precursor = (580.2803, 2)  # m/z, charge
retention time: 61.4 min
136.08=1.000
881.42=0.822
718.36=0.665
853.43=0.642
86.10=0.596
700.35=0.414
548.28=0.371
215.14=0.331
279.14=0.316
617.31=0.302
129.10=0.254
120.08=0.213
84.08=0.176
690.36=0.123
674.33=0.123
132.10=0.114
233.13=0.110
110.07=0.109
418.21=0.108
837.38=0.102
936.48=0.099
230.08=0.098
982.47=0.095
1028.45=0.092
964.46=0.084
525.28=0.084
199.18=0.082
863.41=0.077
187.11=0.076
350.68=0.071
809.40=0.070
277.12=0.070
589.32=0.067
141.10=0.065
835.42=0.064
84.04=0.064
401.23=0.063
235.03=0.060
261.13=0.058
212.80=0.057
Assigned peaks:
- immonium E-H2O, 84.04
- immonium L/I, 86.10
- y1+, 132.10
- immonium Y, 136.08
- y2-CH4SO+, 215.14
- y2-H2O+, 261.13
- y2+, 279.14
- b6-H2O++, 350.68
- b3+, 401.23
- prec-CH4SO++, 548.28
- a5+, 589.32
- b5+, 617.31
- a6+, 690.36
- b6-H2O+, 700.35
- b6+, 718.36
- a7+, 853.43
- b7-H2O+, 863.41
- b7+, 881.42
- b8-CH4SO+, 964.46
- b8+, 1028.45
Assignment: RIMSETYM(+15.99)L
Confidence: 99%
PTMs: oxidation on M8; Calculated mass: 1158.5413 Da; Mass error: +4.1 ppm; Explained intensity: 75%; Backbone bonds with an ion: 5 of 8; Measured neutral mass: 1158.546 Da; Order not fixed by the main ion series: R1-M3, S4-E5

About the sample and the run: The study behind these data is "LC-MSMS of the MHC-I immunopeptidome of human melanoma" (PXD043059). The sample analysed here came from Homo sapiens. These peptides were analyzed without prior protease digestion. Instrument = orbitrap.